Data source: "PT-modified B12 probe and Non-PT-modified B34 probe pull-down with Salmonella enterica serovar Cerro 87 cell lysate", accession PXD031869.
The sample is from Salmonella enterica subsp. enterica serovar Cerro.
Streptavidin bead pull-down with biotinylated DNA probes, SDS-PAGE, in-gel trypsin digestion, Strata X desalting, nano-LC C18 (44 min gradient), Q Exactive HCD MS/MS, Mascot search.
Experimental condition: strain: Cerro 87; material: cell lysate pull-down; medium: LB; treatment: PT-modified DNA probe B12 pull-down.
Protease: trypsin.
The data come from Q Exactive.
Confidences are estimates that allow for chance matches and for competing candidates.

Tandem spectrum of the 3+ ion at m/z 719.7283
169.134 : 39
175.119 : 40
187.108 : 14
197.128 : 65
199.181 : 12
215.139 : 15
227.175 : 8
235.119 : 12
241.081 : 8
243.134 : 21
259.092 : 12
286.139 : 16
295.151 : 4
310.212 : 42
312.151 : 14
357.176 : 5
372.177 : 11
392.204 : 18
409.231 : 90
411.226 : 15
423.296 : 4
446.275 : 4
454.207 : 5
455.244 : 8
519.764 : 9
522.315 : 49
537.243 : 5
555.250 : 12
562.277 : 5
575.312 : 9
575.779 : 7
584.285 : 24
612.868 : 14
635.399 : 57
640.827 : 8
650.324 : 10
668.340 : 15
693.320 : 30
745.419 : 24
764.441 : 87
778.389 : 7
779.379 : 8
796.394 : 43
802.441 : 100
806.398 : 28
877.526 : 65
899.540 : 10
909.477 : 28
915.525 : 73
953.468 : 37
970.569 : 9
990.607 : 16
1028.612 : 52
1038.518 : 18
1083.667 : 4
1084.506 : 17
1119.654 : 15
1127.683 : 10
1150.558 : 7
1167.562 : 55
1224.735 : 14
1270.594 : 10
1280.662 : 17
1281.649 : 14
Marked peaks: 175.119 = y1 +R; 409.231 = y3 +PH; 522.315 = y4 +L; 635.399 = y5 +L; 764.441 = y6 +E; 877.526 = y7 +L; 990.607 = y8 +I; 1119.654 = y9 +E; 745.419 = y12++ +QIE; 454.207 = b4; 555.250 = b5 +T; 668.340 = b6 +L; 796.394 = b7 +Q; 909.477 = b8 +I; 455.244 = b8++; 1038.518 = b9 +E; 519.764 = b9++; 1167.562 = b10 +E; 584.285 = b10++; 640.827 = b11++ +I; 295.151 = y2-NH3; 392.204 = y3-NH3; 537.243 = b5-H2O; 650.324 = b6-H2O; 778.389 = b7-H2O; 575.779 = b10-NH3++; 197.128 = internal-TL-H2O; 199.181 = internal-IL-CO; 215.139 = internal-TL; 227.175 = internal-IL; 235.119 = internal-PH; 241.081 = internal-EE-H2O; 243.134 = internal-IE; 259.092 = internal-EE; 372.177 = internal-IEE
Peptide: TNTHTLQIEEILELLPHR
Conf.: secure
Precursor mass error: +1.9 ppm
Bond coverage: 13 of 17
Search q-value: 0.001
Precursor neutral mass: 2156.163 Da
Residues the ladder does not order: T1-H4, P16-H17